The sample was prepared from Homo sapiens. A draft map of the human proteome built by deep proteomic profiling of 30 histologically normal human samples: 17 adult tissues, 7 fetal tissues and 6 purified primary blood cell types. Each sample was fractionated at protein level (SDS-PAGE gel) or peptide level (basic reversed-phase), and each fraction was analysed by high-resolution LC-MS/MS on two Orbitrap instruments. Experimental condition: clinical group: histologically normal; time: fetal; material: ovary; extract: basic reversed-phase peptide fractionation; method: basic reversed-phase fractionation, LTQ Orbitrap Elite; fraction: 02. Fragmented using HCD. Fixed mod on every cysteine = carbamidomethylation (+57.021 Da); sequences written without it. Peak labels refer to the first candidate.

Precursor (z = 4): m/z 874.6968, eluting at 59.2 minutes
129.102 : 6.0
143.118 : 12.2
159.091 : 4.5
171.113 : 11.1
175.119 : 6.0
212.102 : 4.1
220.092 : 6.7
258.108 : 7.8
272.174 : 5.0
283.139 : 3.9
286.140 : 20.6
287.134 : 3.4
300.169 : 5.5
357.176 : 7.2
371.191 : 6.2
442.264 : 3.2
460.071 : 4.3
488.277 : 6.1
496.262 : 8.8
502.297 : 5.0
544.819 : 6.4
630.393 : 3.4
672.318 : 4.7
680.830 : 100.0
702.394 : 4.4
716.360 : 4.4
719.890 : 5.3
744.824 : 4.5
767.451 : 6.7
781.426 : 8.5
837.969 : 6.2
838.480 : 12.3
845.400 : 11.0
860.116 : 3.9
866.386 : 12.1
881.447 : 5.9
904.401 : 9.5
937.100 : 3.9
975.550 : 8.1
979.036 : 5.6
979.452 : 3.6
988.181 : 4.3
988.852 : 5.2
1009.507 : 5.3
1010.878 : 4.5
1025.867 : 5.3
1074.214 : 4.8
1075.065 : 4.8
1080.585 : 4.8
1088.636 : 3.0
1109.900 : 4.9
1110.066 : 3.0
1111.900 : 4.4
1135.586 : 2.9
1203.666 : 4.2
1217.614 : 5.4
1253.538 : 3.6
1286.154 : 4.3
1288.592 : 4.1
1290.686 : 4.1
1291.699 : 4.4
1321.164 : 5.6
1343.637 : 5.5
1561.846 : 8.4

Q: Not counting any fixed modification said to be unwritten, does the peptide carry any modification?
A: Yes. Reportable: oxidation on M15.

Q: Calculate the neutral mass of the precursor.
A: First m/z − 1.00728, then × 4: 3494.758 Da.

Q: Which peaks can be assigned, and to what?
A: 502.297 = y4; 630.393 = y5 +K; 767.451 = y6 +H; 838.480 = y7 +A; 975.550 = y8 +H; 488.277 = y8(2+); 1088.636 = y9 +L; 544.819 = y9(2+); 1203.666 = y10 +D; 1290.686 = y11 +S; 702.394 = y12(2+) +L; 1561.846 = y14 +SA; 781.426 = y14(2+); 837.969 = y15(2+) +L; 979.036 = y18(2+) +PNA; 1110.066 = y20(2+) +DM(ox); 1321.164 = y24(2+); 1009.507 = y28(3+); 171.113 = b2 +VA; 286.140 = b3 +D; 357.176 = b4 +A; 143.118 = a2; 258.108 = int(ADA); 283.139 = int(PNA); 287.134 = int(TNA); 371.191 = int(ADAL); 1291.699 = y11 13C

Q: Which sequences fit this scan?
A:
#1 VADALTNAVAHVDDM(ox)PNALSALSDLHAHKLRVD, secure, 99%

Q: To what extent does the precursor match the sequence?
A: Theoretical m/z = 874.6967, thus error = +0.1 ppm.

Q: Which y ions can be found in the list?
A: y4, y5, y6, y7, y8, y9, y10, y11, y12, y14, y15, y18, y20, y24 and y28.

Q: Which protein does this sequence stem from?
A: Hemoglobin subunit alpha (HBA1, P69905), residues 63 to 95.

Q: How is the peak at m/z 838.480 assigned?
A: Peak m/z 838.480 -> y7: the last 7 residues (AHKLRVD), charge 1+.